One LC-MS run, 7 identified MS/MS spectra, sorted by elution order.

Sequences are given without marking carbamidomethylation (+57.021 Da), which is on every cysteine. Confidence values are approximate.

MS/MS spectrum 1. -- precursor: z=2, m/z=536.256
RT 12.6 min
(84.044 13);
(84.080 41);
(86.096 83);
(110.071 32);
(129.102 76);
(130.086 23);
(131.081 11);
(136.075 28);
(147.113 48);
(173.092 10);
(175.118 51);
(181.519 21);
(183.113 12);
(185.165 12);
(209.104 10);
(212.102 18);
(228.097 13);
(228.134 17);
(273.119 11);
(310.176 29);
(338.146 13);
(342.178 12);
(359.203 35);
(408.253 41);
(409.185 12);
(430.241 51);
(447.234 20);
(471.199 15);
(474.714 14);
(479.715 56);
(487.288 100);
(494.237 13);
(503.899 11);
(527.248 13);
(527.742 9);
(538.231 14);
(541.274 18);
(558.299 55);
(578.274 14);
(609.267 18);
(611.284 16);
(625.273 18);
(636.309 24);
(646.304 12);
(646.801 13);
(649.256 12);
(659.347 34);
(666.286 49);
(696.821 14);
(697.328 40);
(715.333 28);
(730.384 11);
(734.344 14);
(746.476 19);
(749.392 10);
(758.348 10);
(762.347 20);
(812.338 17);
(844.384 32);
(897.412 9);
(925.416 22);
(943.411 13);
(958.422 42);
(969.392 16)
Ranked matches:
  INEHMHYK (high, 99%)
Fragment matches: [(147.113, "y1"), (310.176, "y2"), (447.234, "y3"), (578.274, "y4"), (715.333, "y5"), (844.384, "y6"), (958.422, "y7"), (479.715, "y7^2"), (228.134, "b2"), (494.237, "b4"), (625.273, "b5"), (762.347, "b6"), (925.416, "b7"), (129.102, "y1-18"), (130.086, "y1-17"), (471.199, "y7-17^2"), (734.344, "a6"), (527.248, "precursor-18^2"), (527.742, "precursor-17^2"), (84.044, "imm. E-18"), (84.080, "imm. K-17"), (86.096, "imm. L/I"), (110.071, "imm. H"), (136.075, "imm. Y")]
Probably mixed in: AEHAEAGPNATQAPSR, charge 3, m/z 536.26; its peaks: y1 175.118, b3 338.146, y3 359.203, b4 409.185, y4 430.241, y5 558.299, b6 609.267, y6 659.347, b7 666.286, y7 730.384

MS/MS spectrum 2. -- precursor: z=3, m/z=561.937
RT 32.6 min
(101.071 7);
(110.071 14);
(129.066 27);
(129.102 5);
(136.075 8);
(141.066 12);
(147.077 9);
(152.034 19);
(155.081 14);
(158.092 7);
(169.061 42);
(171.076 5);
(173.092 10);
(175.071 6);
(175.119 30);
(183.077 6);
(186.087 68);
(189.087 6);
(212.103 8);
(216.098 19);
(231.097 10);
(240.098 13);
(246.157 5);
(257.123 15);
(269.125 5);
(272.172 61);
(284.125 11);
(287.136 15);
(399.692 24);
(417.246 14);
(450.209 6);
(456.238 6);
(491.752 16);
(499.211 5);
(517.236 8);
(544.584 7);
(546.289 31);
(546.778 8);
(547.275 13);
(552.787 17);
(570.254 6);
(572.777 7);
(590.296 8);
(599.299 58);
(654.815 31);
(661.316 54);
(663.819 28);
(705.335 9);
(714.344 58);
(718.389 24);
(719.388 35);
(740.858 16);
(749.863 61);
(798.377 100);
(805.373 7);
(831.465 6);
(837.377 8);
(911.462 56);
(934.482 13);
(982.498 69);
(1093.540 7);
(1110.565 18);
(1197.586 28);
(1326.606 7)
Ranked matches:
  GQATESQALHDELER (high, 99%)
Fragment matches: [(175.119, "y1"), (417.246, "y3"), (546.289, "y4"), (661.316, "y5"), (798.377, "y6"), (399.692, "y6^2"), (911.462, "y7"), (456.238, "y7^2"), (982.498, "y8"), (491.752, "y8^2"), (1110.565, "y9"), (1197.586, "y10"), (599.299, "y10^2"), (663.819, "y11^2"), (714.344, "y12^2"), (749.863, "y13^2"), (186.087, "b2"), (257.123, "b3"), (287.136, "y2-17"), (1093.540, "y9-17"), (546.778, "y9-18^2"), (547.275, "y9-17^2"), (590.296, "y10-18^2"), (654.815, "y11-18^2"), (705.335, "y12-18^2"), (740.858, "y13-18^2"), (805.373, "y14-17^2"), (169.061, "b2-17"), (240.098, "b3-17"), (158.092, "a2"), (155.081, "AT-18 internal"), (173.092, "AT internal"), (216.098, "SQ internal"), (231.097, "TE internal"), (101.071, "imm. Q"), (110.071, "imm. H")]

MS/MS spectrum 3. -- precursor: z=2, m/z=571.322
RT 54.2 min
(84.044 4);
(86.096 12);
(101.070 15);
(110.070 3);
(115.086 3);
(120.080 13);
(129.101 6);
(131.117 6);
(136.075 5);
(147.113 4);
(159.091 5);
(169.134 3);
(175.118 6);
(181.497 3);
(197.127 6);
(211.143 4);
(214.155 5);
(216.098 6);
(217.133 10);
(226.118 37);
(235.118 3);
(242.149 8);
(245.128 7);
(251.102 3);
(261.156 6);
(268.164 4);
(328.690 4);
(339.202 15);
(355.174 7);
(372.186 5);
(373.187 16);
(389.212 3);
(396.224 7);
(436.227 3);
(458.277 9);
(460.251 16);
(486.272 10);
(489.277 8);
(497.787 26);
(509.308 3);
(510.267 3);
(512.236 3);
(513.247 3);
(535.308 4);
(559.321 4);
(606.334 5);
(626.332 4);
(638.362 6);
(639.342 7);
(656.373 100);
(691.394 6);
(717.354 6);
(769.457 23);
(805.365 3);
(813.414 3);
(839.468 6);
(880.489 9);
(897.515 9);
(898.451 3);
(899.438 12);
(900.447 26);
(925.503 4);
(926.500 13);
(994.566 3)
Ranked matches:
  FPQIPVAQNK (high, 99%)
Fragment matches: [(147.113, "y1"), (261.156, "y2"), (389.212, "y3"), (460.251, "y4"), (559.321, "y5"), (656.373, "y6"), (328.690, "y6^2"), (769.457, "y7"), (897.515, "y8"), (994.566, "y9"), (497.787, "y9^2"), (245.128, "b2"), (373.187, "b3"), (486.272, "b4"), (129.101, "y1-18"), (372.186, "y3-17"), (639.342, "y6-17"), (880.489, "y8-17"), (489.277, "y9-17^2"), (355.174, "b3-18"), (217.133, "a2"), (458.277, "a4"), (169.134, "PV-28 internal"), (197.127, "PV internal"), (211.143, "IP internal"), (214.155, "QI-28 internal"), (226.118, "PQ internal"), (242.149, "QI internal"), (268.164, "PVA internal"), (339.202, "PQI internal"), (396.224, "PVAQ internal"), (510.267, "PVAQN internal"), (84.044, "imm. Q-17"), (86.096, "imm. L/I"), (101.070, "imm. Q"), (120.080, "imm. F")]

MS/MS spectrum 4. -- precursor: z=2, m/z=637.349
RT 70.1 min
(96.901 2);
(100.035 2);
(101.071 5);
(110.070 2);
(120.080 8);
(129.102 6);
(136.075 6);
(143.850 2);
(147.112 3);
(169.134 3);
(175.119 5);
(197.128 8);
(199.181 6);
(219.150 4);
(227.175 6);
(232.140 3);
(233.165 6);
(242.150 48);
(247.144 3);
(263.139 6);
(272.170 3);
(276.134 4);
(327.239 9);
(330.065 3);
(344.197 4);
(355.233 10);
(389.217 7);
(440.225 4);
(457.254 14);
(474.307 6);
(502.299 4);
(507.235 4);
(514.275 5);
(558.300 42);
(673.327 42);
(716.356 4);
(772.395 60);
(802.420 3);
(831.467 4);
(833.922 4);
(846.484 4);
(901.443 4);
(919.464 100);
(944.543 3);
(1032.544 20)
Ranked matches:
  GALLFVDTPQGR (high, 99%)
Fragment matches: [(175.119, "y1"), (232.140, "y2"), (457.254, "y4"), (558.300, "y5"), (673.327, "y6"), (772.395, "y7"), (919.464, "y8"), (1032.544, "y9"), (242.150, "b3"), (355.233, "b4"), (502.299, "b5"), (440.225, "y4-17"), (101.071, "a2"), (327.239, "a4"), (474.307, "a5"), (199.181, "LL-28 internal"), (219.150, "FV-28 internal"), (227.175, "LL internal"), (247.144, "FV internal"), (120.080, "imm. F")]

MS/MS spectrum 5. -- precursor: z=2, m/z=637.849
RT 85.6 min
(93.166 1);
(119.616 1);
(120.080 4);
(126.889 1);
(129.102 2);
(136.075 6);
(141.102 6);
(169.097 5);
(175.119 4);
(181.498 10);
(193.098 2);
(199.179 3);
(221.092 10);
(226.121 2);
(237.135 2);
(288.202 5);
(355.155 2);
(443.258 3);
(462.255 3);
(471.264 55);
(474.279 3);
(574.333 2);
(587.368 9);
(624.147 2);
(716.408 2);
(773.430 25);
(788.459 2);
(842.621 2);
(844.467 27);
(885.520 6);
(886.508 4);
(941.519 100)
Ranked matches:
  YGIPAGELWLR (high, 99%)
Fragment matches: [(175.119, "y1"), (288.202, "y2"), (474.279, "y3"), (587.368, "y4"), (716.408, "y5"), (773.430, "y6"), (844.467, "y7"), (941.519, "y8"), (471.264, "y8^2"), (221.092, "b2"), (462.255, "y8-18^2"), (193.098, "a2"), (141.102, "PA-28 internal"), (169.097, "PA internal"), (226.121, "PAG internal"), (136.075, "imm. Y")]

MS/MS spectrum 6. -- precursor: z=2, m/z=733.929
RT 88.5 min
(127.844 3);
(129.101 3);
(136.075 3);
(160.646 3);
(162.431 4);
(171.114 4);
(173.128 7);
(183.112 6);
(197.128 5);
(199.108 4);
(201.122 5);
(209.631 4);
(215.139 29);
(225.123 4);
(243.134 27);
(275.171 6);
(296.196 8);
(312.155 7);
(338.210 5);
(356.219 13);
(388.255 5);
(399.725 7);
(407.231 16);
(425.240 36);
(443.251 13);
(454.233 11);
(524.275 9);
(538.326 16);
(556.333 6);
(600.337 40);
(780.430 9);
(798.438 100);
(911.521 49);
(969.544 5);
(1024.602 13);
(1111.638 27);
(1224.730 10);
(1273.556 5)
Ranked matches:
  EILSILPTPDIQK (high, 99%)
Fragment matches: [(275.171, "y2"), (388.255, "y3"), (600.337, "y5"), (798.438, "y7"), (399.725, "y7^2"), (911.521, "y8"), (1024.602, "y9"), (1111.638, "y10"), (1224.730, "y11"), (243.134, "b2"), (356.219, "b3"), (443.251, "b4"), (556.333, "b5"), (129.101, "y1-18"), (780.430, "y7-18"), (225.123, "b2-18"), (338.210, "b3-18"), (425.240, "b4-18"), (538.326, "b5-18"), (215.139, "a2"), (171.114, "PT-28 internal"), (173.128, "LS-28 internal"), (183.112, "LS-18 internal"), (199.108, "PT internal"), (201.122, "LS internal"), (454.233, "PDIQ internal"), (524.275, "PTPDI internal")]

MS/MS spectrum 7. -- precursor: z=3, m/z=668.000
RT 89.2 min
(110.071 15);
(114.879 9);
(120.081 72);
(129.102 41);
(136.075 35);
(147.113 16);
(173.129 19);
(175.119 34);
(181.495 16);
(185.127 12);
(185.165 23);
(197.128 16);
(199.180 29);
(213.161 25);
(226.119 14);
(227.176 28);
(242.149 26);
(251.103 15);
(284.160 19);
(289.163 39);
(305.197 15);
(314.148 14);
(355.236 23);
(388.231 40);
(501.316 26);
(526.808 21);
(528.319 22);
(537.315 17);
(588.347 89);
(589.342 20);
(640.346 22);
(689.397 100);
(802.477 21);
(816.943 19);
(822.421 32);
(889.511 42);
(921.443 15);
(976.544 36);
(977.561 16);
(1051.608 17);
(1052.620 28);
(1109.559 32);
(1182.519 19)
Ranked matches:
  DKSDFGFGTASSLTSLVGGR (fairly high, 90%)
Fragment matches: [(175.119, "y1"), (289.163, "y3"), (388.231, "y4"), (501.316, "y5"), (588.347, "y6"), (689.397, "y7"), (802.477, "y8"), (889.511, "y9"), (976.544, "y10"), (226.119, "b2-18"), (1182.519, "b12-18"), (185.165, "LV-28 internal"), (213.161, "LV internal"), (120.081, "imm. F")]

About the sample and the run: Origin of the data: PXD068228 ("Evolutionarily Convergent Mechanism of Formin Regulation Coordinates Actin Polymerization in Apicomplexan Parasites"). Sample from Toxoplasma gondii ME49. Conditions of this sample: strain: ME49; extract: in-gel tryptic digest. Digestion: trypsin. Data were collected on Orbitrap Eclipse.